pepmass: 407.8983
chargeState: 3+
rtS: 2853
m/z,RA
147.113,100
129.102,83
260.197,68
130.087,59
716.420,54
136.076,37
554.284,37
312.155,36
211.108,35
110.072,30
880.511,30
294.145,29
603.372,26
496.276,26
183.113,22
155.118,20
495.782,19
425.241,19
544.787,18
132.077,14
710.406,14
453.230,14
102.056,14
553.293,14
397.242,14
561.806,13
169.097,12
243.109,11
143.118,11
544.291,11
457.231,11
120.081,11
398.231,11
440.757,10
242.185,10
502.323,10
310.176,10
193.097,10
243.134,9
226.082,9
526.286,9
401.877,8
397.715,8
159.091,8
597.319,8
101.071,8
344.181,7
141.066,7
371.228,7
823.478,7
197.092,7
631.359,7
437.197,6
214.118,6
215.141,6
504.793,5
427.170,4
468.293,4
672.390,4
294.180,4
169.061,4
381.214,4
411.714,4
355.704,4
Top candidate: VNQGLIRMYK
Reliability: firm
Precursor error: +2.5 ppm
Explained intensity: 39%
Bonds covered: 8 of 9
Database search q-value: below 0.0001
Protein match: Serine/threonine-protein phosphatase 2A activator (Ptpa, P58389)
Location: 287-296
Observed mass: 1220.673 Da
Interpreted peaks:
101.071	Q immonium
129.102	y1-H2O+
130.087	y1-NH3+
136.076	Y immonium
147.113	y1+
197.092	b2-NH3+
214.118	b2+
310.176	y2+
355.704	y5++
440.757	y7++
496.276	y8-NH3++
504.793	y8++
553.293	y9-NH3++
561.806	y9++
597.319	y4+
710.406	y5+
823.478	y6+
880.511	y7+

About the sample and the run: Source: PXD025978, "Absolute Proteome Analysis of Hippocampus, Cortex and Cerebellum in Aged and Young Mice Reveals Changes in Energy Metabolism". Derived from Mus musculus. The sample: strain: C57BL/10J; extract: SDS lysate, MED FASP LysC and trypsin digest. Proteins were proteolysed with trypsin. MS/MS on Q Exactive HF, fragmentation by HCD.